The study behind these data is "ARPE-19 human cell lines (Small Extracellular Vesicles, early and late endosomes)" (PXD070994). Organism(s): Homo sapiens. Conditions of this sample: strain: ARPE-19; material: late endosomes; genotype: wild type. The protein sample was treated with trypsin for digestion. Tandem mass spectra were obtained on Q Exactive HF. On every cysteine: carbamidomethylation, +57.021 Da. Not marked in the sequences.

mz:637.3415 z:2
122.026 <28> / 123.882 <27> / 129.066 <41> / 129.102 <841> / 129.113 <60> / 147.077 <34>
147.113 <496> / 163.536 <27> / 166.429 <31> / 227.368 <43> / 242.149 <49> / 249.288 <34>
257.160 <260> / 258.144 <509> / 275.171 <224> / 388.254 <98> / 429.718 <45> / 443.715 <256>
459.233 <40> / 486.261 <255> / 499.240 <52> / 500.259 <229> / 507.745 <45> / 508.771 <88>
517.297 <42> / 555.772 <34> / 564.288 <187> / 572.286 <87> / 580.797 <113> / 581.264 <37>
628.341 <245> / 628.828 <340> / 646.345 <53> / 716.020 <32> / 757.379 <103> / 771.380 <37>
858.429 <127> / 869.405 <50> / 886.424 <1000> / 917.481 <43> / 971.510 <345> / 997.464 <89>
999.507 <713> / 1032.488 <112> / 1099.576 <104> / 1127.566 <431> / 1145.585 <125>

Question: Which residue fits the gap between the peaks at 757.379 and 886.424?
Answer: It works out to 129.045, which fits glutamate (E) (residue mass 129.043).

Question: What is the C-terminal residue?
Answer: Lysine, i.e. K.

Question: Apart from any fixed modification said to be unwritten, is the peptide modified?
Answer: No.

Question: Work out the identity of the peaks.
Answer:
129.102	y1-H2O
129.113	imm. R
147.113	y1
242.149	IQ internal
257.160	y2-H2O
258.144	y2-NH3
275.171	y2
388.254	y3
443.715	b7^2+
459.233	y7^2+
500.259	b8^2+
507.745	y8-H2O^2+
517.297	y4
555.772	b9-NH3^2+
564.288	b9^2+
572.286	y9-NH3^2+
580.797	y9^2+
628.341	b5
628.828	precursor-NH3^2+
646.345	y5
757.379	b6
858.429	a7
869.405	b7-NH3
886.424	b7
971.510	a8
999.507	b8
1032.488	y8
1099.576	a9
1127.566	b9

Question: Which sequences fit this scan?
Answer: IKDRDEEIQK (confidence 99%)